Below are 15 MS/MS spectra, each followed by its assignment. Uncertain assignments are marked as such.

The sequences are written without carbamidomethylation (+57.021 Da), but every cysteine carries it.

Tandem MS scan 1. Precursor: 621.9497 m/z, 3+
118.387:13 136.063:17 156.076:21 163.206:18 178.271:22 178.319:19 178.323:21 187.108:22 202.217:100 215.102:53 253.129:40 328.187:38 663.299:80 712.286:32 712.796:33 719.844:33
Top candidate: VDLLSYITHAEAMS[+79.9663]PH (80%)
Peak labels: 663.299 (y12-H3PO4^2+) | 215.102 (b2) | 253.129 (y2) | 328.187 (b3) | 719.844 (y13-H3PO4^2+) | 712.796 (y12^2+ isotope) | 712.286 (y12^2+) | 187.108 (a2) | 156.076 (y1)

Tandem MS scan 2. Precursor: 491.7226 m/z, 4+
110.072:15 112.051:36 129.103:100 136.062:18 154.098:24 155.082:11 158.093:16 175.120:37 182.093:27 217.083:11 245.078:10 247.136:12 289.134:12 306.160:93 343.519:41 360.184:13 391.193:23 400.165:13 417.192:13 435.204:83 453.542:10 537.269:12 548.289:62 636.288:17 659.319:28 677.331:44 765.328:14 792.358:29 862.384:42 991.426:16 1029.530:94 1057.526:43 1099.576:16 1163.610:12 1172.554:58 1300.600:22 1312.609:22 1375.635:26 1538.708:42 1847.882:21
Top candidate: QAKPETRGS[+79.9663]HDEIEMR (70%) or QAKPET[+79.9663]RGSHDEIEMR (30%)
The fragments leave the site open.
Source protein: PLAT domain-containing protein (A0A913YSR0) | Residues: 1817-1832 | Organism: Exaiptasia diaphana
Peak labels (best match): 306.160 (y2) | 435.204 (y3) | 548.289 (y4) | 677.331 (y5) | 1538.708 (y13-H3PO4) | 175.120 (y1) | 792.358 (y6) | 659.319 (y5-H2O) | 182.093 (b2-H2O) | 1312.609 (y11-H3PO4) | 158.093 (y1-NH3) | 110.072 (imm(H)) | 417.192 (y3-H2O) | 537.269 (b5-NH3) | 289.134 (y2-NH3) | 217.083 (int. DE-CO) | 245.078 (int. DE)

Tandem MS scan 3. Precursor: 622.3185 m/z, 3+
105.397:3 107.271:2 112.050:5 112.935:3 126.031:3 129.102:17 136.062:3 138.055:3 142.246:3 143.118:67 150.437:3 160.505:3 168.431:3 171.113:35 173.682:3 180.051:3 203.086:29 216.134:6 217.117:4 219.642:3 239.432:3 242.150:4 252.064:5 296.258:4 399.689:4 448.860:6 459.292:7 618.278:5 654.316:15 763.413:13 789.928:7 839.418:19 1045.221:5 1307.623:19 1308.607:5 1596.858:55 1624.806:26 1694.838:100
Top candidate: AVATSKPPVSETAS[+79.9663]PSKK (70%) or AVATSKPPVSET[+79.9663]ASPSKK (10%) or AVATSKPPVS[+79.9663]ETASPSKK (5%)
The fragments leave the site open.
Peak labels (best match): 1694.838 (y16) | 143.118 (a2) | 1596.858 (y16-H3PO4) | 171.113 (b2) | 1307.623 (y12) | 129.102 (y1-H2O) | 654.316 (y12^2+) | 763.413 (y15-H3PO4^2+) | 459.292 (y4) | 216.134 (int. SK) | 1308.607 (y12 isotope) | 399.689 (y7^2+) | 242.150 (b3)

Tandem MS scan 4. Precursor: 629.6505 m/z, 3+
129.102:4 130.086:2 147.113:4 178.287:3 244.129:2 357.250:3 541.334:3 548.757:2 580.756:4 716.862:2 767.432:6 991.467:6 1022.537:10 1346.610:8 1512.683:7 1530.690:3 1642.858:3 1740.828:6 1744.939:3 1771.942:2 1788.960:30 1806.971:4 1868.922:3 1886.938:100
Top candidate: RELPAERTS[+79.9663]PEPSPIK (80%) or RELPAERT[+79.9663]SPEPSPIK (5%)
The fragments leave the site open.
Peak labels (best match): 1886.938 (precursor) | 1022.537 (b9-H3PO4) | 1346.610 (b11) | 1512.683 (b13-H2O) | 1740.828 (b15) | 767.432 (y7) | 147.113 (y1) | 129.102 (y1-H2O) | 1530.690 (b13) | 541.334 (y5) | 1642.858 (b15-H3PO4) | 357.250 (y3) | 716.862 (b13-H3PO4^2+) | 130.086 (y1-NH3)

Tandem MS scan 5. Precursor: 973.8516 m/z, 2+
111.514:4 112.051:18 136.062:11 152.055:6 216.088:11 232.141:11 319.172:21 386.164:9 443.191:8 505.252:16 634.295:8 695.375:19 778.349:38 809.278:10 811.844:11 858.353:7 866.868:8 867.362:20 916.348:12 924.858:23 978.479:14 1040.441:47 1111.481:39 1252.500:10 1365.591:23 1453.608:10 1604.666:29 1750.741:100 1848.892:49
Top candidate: AGSTS[+79.9663]GS[+79.9663]QADFGSEWSGR (45%) or AGS[+79.9663]TSGS[+79.9663]QADFGSEWSGR (35%) or AGST[+79.9663]SGS[+79.9663]QADFGSEWSGR (15%)
The fragments leave the site open.
Peak labels (best match): 1040.441 (y9) | 1111.481 (y10) | 778.349 (y7) | 924.858 (precursor-H3PO4^2+) | 1365.591 (y13-H3PO4) | 319.172 (y3) | 505.252 (y4) | 232.141 (y2) | 809.278 (b9-H3PO4) | 386.164 (b5-H3PO4) | 634.295 (y5) | 443.191 (b6-H3PO4)

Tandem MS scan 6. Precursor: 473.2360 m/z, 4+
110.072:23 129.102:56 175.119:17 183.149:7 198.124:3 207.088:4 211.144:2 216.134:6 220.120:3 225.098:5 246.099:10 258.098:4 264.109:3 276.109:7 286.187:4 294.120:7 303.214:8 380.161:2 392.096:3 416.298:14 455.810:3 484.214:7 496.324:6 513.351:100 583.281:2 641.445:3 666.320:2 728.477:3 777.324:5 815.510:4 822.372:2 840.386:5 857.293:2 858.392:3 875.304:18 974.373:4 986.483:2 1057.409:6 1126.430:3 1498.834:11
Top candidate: HSS[+79.9663]PRDDVTSSKPIKR (95%)
Source protein: C3H1-type domain-containing protein (A0A913XM22) | Residues: 837-852 | Organism: Exaiptasia diaphana
Peak labels: 513.351 (y4) | 110.072 (imm(H)) | 875.304 (b7) | 175.119 (y1) | 416.298 (y3) | 1498.834 (y13) | 303.214 (y2) | 183.149 (int. PI-CO) | 294.120 (b3-H3PO4) | 484.214 (int. PRDD) | 496.324 (y4-NH3) | 1057.409 (b9-H2O) | 216.134 (int. SK) | 225.098 (b2) | 777.324 (b7-H3PO4) | 974.373 (b8) | 207.088 (b2-H2O) | 286.187 (y2-NH3) | 815.510 (y7) | 728.477 (y6) | 392.096 (b3) | 198.124 (int. SK-H2O) | 641.445 (y5) | 583.281 (int. PRDDV) | 211.144 (int. PI) | 857.293 (b7-H2O)

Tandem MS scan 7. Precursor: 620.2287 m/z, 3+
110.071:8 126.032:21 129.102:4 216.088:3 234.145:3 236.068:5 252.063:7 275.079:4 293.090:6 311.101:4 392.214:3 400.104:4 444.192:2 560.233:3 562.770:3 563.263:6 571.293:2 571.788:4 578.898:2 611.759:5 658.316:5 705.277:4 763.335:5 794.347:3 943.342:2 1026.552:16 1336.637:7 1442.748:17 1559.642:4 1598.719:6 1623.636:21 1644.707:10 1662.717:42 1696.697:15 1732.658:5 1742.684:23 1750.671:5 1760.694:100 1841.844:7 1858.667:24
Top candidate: HPM[+15.9949]ADHLS[+79.9663]DAES[+79.9663]TGSK (85%)
Peak labels: 1858.667 (precursor) | 1623.636 (y15-H3PO4) | 110.071 (imm(H)) | 129.102 (y1-H2O) | 705.277 (b6) | 234.145 (y2) | 392.214 (y4) | 943.342 (y9-H3PO4) | 444.192 (b8-H3PO4^2+)

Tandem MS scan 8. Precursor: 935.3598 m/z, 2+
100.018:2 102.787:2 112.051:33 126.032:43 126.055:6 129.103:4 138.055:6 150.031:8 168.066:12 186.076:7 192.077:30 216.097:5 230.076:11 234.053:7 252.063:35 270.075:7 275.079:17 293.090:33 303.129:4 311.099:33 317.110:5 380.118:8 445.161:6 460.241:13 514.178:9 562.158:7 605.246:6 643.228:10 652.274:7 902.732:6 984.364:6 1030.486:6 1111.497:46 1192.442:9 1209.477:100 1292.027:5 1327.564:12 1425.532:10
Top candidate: DNSQSEPQNNES[+79.9663]PSEK (90%)
Source protein: PHD-type domain-containing protein (A0A913XRV5) | Residues: 606-621 | Organism: Exaiptasia diaphana
Peak labels: 1209.477 (y10) | 1111.497 (y10-H3PO4) | 460.241 (y4) | 1327.564 (y12-H3PO4) | 230.076 (b2) | 643.228 (b6-H2O) | 1425.532 (y12) | 514.178 (b5-H2O) | 1192.442 (y10-NH3) | 445.161 (b4) | 984.364 (y8) | 605.246 (y10^2+) | 317.110 (b3) | 216.097 (int. SQ) | 303.129 (int. SQS) | 129.103 (y1-H2O)

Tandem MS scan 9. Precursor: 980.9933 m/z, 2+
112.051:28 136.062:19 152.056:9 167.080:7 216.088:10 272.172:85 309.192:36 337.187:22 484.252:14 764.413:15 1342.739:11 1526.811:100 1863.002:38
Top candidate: AS[+79.9663]PVPSPLTTTVFVPDPR (60%)
Peak labels: 1526.811 (y14) | 272.172 (y2) | 337.187 (b4-H3PO4) | 484.252 (y4) | 1342.739 (y12)

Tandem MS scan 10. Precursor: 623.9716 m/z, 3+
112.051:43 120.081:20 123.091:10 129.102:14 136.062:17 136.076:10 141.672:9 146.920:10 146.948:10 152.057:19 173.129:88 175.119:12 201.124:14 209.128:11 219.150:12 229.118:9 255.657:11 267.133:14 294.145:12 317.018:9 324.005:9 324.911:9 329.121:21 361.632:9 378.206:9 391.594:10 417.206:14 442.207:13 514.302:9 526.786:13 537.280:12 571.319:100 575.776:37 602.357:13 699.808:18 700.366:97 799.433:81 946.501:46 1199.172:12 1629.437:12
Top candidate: RKS[+79.9663]QGTWFVEGPLER (75%) or RKSQGT[+79.9663]WFVEGPLER (25%)
The fragments leave the site open.
Source protein: Cationic amino acid transporter C-terminal domain-containing protein (A0A913Y7P1) | Residues: 11-25 | Organism: Exaiptasia diaphana
Peak labels (best match): 571.319 (y5) | 700.366 (y6) | 799.433 (y7) | 946.501 (y8) | 120.081 (imm(F)) | 201.124 (int. VE-CO) | 175.119 (y1) | 209.128 (y3^2+) | 514.302 (y4) | 229.118 (int. VE)

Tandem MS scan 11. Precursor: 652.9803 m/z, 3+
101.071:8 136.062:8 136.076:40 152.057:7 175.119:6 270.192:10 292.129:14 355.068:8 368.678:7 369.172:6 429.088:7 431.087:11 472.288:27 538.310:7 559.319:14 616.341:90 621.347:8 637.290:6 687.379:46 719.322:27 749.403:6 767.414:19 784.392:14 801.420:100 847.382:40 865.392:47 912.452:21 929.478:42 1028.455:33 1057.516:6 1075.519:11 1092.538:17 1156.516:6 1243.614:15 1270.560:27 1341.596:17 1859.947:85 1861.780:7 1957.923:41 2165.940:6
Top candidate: RLS[+79.9663]AQTQYQNAGSPSLR (99%)
Source protein: Uncharacterized protein (A0A913YJ76) | Residues: 250-266 | Organism: Exaiptasia diaphana
Peak labels: 801.420 (y8) | 616.341 (y6) | 865.392 (b7) | 687.379 (y7) | 929.478 (y9) | 847.382 (b7-H2O) | 136.076 (imm(Y)) | 1028.455 (b8) | 719.322 (b6-H2O) | 1270.560 (b10) | 472.288 (y4) | 912.452 (y9-NH3) | 767.414 (b7-H3PO4) | 1341.596 (b11) | 1092.538 (y10) | 1243.614 (b11-H3PO4) | 292.129 (int. QY) | 559.319 (y5) | 784.392 (y8-NH3) | 1075.519 (y10-NH3) | 270.192 (b2) | 101.071 (imm(Q)) | 538.310 (b5-H3PO4) | 369.172 (b6^2+) | 175.119 (y1) | 1156.516 (b9)

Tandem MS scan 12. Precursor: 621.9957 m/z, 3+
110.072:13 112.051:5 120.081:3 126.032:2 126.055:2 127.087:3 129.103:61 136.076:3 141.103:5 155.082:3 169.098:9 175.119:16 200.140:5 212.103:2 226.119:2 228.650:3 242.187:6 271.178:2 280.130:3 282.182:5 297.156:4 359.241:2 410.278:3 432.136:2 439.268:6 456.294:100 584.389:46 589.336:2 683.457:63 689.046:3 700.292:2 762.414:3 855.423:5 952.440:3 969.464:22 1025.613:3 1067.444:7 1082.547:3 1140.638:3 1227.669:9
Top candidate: KIS[+79.9663]VQSDDNIVKPALR selected as M+1 (90%)
Peak labels: 456.294 (y4) | 683.457 (y6) | 584.389 (y5) | 969.464 (b9-H3PO4) | 175.119 (y1) | 1227.669 (y11) | 169.098 (int. PA) | 1067.444 (b9) | 439.268 (y4-NH3) | 242.187 (b2) | 141.103 (int. PA-CO) | 282.182 (int. PAL) | 855.423 (b8-H3PO4) | 410.278 (b4-H3PO4) | 1140.638 (y10) | 228.650 (y4^2+) | 1082.547 (b10-H3PO4) | 762.414 (y14-H3PO4^2+) | 1025.613 (y9) | 359.241 (y3) | 271.178 (y2-NH3) | 432.136 (int. SDDN)

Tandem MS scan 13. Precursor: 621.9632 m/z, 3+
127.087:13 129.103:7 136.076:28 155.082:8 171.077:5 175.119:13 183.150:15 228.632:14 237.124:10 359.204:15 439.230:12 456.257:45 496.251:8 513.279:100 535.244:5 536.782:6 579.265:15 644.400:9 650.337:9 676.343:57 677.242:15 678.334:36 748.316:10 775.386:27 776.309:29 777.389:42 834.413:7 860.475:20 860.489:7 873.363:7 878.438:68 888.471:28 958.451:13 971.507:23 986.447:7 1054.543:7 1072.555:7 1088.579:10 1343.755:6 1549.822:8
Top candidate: TDS[+79.9663]HRVPITTYGPPSR (80%) or T[+79.9663]DSHRVPITTYGPPSR (15%)
The fragments leave the site open.
Source protein: Uncharacterized protein (A0A913YRF3) | Residues: 2031-2046 | Organism: Exaiptasia diaphana
Peak labels (best match): 513.279 (y5) | 878.438 (y8) | 676.343 (y6) | 456.257 (y4) | 777.389 (y7) | 678.334 (b6-H3PO4) | 776.309 (b6) | 136.076 (imm(Y)) | 888.471 (b8-H3PO4) | 775.386 (b7-H3PO4) | 359.204 (y3) | 579.265 (b5-H3PO4) | 677.242 (b5) | 228.632 (y4^2+) | 127.087 (int. GP-CO) | 958.451 (a8) | 175.119 (y1) | 439.230 (y4-NH3) | 1088.579 (y10) | 748.316 (a6) | 155.082 (int. GP) | 1549.822 (y14-H3PO4) | 986.447 (b8) | 873.363 (b7) | 1343.755 (y12) | 535.244 (b9-H2O^2+)

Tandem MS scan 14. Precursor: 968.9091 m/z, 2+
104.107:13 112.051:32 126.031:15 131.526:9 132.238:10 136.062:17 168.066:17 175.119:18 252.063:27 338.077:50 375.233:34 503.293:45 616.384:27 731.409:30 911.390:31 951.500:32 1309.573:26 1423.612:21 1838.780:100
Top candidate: LNSTNS[+79.9663]CEGYDIQSIR (95%)
Source protein: Arf-GAP with GTPase, ANK repeat and PH domain-containing protein 1-like (A0A913YA55) | Residues: 580-595 | Organism: Exaiptasia diaphana
Peak labels: 503.293 (y4) | 375.233 (y3) | 951.500 (y8) | 731.409 (y6) | 616.384 (y5) | 1309.573 (y11-H3PO4) | 1423.612 (y12-H3PO4) | 175.119 (y1)

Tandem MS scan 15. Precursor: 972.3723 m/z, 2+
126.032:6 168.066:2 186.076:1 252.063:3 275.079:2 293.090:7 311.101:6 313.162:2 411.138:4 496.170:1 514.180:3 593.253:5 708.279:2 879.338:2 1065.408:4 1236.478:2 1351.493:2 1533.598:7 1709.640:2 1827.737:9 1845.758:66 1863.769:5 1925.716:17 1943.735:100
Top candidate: SRS[+79.9663]PAANDNQDDSRDTD (75%) or S[+79.9663]RSPAANDNQDDSRDTD (15%)
The fragments leave the site open.
Peak labels (best match): 1943.735 (precursor) | 1533.598 (y14) | 593.253 (y5) | 411.138 (b3) | 1065.408 (y9) | 1351.493 (b12) | 879.338 (b8) | 708.279 (y6) | 1709.640 (b15) | 313.162 (b3-H3PO4)

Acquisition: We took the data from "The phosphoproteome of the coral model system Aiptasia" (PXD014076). Sample: Exaiptasia diaphana. Urea lysis, FASP trypsin/Lys-C digestion, high pH reversed-phase fractionation, TiO2 phosphopeptide enrichment, nanoLC on C18 with Q Exactive HF (DDA) or Orbitrap Fusion Lumos (DIA). Digestion: trypsin. These are deconvoluted peaks, so an ion of higher charge, the precursor included, can appear at its 1+ m/z.